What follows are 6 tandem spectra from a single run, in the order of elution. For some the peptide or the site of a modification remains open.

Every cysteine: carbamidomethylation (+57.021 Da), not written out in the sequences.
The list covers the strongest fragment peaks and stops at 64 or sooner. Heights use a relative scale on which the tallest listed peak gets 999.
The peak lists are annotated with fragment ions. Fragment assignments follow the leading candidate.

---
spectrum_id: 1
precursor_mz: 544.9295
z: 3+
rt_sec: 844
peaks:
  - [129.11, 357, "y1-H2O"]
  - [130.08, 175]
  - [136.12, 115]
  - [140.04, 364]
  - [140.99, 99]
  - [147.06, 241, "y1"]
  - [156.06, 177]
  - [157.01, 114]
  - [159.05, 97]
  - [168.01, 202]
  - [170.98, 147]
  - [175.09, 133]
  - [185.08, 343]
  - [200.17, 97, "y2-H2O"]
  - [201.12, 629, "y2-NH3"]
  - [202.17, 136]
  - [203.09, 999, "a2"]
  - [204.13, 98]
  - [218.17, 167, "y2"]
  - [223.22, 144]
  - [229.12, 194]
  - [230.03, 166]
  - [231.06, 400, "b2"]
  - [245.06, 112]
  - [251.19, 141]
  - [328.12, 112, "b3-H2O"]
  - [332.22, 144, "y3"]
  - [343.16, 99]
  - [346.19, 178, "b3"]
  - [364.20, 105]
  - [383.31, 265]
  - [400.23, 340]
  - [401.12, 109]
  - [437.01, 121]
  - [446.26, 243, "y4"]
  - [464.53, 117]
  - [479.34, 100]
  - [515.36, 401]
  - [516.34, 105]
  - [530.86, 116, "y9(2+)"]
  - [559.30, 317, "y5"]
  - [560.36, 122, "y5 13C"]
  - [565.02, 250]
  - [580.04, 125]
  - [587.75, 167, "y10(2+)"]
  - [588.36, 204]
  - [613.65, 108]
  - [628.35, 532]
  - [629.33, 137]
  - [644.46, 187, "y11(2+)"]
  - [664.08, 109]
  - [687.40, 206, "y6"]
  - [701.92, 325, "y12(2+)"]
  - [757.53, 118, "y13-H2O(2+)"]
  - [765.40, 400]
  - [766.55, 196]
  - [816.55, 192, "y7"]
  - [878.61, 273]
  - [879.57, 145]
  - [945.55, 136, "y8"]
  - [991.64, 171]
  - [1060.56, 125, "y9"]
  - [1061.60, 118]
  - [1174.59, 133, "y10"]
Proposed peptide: TEN[Deamidated]LNDEEKLNNAK [0.98]
Modifications: deamidation on N3; Formula: C66H109N19O29; Mass error: +1.7 ppm

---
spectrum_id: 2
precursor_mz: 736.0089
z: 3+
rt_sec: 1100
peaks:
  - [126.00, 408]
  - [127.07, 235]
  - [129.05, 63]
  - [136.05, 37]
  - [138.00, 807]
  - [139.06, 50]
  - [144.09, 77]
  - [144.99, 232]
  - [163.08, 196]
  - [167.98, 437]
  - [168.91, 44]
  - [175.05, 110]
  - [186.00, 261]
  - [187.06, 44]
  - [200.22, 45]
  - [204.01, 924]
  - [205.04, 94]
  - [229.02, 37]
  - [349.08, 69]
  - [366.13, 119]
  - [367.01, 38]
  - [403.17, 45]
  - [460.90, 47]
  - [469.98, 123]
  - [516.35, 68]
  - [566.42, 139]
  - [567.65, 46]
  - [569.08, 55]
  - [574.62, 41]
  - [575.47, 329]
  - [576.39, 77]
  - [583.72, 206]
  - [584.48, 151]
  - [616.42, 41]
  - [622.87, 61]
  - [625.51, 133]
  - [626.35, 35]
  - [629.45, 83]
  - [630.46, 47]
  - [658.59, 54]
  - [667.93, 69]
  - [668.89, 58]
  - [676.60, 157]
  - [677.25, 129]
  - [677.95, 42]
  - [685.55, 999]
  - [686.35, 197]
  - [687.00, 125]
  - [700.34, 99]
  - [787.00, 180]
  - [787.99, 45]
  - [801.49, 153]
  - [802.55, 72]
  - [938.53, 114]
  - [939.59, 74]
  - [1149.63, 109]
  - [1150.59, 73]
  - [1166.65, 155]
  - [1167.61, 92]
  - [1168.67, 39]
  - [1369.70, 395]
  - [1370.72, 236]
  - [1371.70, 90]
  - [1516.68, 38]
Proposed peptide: none found

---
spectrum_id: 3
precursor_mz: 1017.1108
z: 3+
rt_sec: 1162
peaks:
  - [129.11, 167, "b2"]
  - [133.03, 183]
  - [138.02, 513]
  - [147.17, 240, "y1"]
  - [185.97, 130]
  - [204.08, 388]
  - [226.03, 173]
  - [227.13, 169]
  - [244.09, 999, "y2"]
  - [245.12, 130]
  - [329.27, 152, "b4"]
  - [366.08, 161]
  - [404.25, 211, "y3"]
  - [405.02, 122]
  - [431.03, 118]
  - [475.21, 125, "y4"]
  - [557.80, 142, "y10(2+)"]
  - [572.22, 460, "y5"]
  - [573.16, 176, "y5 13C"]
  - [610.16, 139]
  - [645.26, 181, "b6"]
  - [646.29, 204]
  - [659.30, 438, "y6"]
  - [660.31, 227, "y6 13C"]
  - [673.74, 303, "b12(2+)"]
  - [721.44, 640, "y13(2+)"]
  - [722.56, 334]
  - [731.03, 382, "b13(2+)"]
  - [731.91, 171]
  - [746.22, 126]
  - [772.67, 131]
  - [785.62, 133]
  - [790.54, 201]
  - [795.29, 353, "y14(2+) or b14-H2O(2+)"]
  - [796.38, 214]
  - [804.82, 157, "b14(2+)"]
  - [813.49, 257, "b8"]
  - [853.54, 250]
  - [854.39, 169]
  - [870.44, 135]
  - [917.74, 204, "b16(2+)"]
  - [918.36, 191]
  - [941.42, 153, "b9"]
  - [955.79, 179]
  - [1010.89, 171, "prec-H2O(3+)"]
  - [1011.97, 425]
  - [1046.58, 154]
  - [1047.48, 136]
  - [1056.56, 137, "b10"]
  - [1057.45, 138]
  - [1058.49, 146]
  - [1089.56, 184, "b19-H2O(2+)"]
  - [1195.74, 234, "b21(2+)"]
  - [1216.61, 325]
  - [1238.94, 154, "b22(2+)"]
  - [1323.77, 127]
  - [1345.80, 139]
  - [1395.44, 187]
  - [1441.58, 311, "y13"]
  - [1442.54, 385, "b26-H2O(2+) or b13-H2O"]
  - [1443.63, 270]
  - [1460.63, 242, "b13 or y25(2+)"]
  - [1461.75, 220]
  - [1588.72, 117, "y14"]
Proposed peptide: AGSLCRPAKDECDFPETCTGHSPACPK picked at isotope +1 [0.99]
Modifications: only the fixed ones; Formula: C124H194N38O44S4

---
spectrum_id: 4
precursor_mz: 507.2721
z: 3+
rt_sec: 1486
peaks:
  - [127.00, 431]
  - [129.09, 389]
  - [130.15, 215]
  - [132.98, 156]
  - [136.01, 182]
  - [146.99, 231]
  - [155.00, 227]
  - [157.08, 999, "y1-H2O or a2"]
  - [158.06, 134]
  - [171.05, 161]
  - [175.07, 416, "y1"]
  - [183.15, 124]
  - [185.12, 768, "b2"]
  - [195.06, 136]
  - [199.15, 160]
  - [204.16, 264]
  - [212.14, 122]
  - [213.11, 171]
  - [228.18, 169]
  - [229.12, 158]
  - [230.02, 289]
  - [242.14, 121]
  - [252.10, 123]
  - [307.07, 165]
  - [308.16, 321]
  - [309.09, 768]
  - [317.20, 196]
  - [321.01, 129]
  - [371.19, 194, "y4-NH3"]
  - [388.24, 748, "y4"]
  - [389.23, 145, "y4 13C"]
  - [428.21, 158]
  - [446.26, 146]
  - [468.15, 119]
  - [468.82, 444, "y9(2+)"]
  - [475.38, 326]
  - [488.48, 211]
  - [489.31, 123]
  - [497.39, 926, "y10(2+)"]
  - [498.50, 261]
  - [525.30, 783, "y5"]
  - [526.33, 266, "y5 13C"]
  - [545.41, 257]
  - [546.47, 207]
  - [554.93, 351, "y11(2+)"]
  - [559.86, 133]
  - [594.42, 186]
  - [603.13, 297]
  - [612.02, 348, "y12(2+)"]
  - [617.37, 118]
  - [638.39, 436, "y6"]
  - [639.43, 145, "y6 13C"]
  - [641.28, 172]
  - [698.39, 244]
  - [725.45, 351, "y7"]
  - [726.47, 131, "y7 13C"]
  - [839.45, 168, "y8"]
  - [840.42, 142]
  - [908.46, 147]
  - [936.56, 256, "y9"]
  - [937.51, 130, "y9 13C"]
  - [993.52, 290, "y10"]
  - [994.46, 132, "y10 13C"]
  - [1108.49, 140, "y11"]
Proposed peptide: LAINN[Deamidated]GPNSLHGGVR [0.95]
Modifications: deamidation on N5; Formula: C64H106N22O21; Mass error: +2.7 ppm

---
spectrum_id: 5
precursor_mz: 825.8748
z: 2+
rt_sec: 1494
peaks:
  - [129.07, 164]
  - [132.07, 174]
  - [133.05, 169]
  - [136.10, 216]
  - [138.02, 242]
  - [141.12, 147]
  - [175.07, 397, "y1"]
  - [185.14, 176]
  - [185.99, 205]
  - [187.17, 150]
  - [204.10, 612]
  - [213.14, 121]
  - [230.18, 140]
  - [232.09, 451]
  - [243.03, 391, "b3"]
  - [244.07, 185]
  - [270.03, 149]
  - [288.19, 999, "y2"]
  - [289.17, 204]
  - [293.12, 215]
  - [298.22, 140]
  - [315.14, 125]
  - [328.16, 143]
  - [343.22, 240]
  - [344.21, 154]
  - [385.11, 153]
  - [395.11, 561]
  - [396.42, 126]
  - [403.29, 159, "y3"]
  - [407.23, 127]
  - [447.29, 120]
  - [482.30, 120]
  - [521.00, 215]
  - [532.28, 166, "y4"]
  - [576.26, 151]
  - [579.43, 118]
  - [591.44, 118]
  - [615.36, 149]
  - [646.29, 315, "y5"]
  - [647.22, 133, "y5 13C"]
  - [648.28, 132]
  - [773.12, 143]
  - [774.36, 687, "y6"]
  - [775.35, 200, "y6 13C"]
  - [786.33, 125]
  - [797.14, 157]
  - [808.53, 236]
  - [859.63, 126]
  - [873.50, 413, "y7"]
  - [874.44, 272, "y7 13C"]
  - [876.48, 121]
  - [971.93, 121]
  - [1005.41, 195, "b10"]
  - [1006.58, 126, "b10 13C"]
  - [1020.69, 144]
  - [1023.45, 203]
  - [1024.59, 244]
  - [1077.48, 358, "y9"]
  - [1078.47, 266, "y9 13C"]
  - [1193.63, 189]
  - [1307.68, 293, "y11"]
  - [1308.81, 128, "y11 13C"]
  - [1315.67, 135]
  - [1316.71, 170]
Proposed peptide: GGQTN[Deamidated]N[Deamidated]GFVQNEDIR [0.75] / GGQTNN[Deamidated]GFVQN[Deamidated]EDIR [0.10]

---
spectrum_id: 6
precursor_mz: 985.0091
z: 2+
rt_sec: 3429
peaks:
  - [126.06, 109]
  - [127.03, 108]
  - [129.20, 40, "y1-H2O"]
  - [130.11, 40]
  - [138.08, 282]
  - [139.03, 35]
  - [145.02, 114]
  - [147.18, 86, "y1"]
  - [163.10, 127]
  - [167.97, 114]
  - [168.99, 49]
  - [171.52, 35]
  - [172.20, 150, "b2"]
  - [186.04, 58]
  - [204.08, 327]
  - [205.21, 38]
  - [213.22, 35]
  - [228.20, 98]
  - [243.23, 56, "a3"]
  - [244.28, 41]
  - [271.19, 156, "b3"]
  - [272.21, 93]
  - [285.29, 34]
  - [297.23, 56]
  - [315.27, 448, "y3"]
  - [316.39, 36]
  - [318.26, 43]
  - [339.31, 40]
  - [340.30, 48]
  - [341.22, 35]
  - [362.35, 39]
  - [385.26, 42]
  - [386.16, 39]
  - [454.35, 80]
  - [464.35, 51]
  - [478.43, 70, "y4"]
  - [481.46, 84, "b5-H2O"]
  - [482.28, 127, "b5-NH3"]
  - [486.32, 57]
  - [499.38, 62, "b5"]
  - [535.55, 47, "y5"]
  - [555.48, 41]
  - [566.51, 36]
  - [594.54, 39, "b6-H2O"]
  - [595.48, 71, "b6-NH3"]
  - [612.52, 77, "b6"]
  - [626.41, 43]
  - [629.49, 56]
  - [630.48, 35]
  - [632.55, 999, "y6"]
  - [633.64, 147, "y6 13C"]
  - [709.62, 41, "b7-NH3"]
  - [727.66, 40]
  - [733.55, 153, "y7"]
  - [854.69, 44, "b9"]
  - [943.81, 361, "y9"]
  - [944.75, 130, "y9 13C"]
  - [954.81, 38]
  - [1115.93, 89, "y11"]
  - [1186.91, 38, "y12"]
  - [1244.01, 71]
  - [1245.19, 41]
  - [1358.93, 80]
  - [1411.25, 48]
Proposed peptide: GNVLN[Deamidated]LNGAGDPLTPGYPAK [0.45] / GN[Deamidated]VLNLNGAGDPLTPGYPAK [0.35]

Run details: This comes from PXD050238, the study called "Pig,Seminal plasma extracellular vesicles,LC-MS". The origin of the sample is Sus scrofa domesticus. Proteomics of seminal plasma extracellular vesicles from boars with extremely high or low sperm motility, to find protein biomarkers related to sperm motility. Twelve boars were studied, six per motility group. Conditions of this sample: strain: Yorkshire; material: seminal plasma extracellular vesicles; extract: ultracentrifugation-isolated vesicles, urea lysis, FASP trypsin digest. The digestion used trypsin. MS instrument: Orbitrap Fusion | fragmentation: HCD. Fragment m/z values are accurate only to about 0.5.